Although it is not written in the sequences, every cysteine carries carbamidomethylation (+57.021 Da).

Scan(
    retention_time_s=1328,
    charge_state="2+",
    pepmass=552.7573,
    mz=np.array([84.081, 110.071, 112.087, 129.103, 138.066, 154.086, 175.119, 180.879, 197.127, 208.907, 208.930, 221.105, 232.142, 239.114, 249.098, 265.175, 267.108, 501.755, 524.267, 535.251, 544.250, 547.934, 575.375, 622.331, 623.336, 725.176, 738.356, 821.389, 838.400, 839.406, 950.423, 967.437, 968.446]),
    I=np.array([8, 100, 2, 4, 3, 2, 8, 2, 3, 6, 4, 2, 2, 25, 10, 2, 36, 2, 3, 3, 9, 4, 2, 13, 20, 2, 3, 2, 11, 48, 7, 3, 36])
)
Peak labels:
175.119,y1 +R
232.142,y2 +G
622.331,y5 +VQY
838.400,y7 +TD
967.437,y8 +E
267.108,b2 +HE
821.389,y7-NH3
950.423,y8-NH3
249.098,b2-H2O
239.114,a2
544.250,parent-NH3^2
110.071,imm(H)
112.087,imm(R-NH3)
Peptide call: HETDVQYGR (confidence 99%)
Mods: none; Calculated monoisotopic mass: 1103.4996 Da; Explained intensity: 59%; Bonds covered: 5 of 8; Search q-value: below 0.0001; Taxon: Amycolatopsis mediterranei; Observed mass: 1103.500 Da

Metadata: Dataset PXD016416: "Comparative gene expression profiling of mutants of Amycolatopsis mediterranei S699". Organism: Amycolatopsis mediterranei S699. Recorded for this sample: material: cells. The peptides result from digestion with trypsin. Acquired on Q Exactive.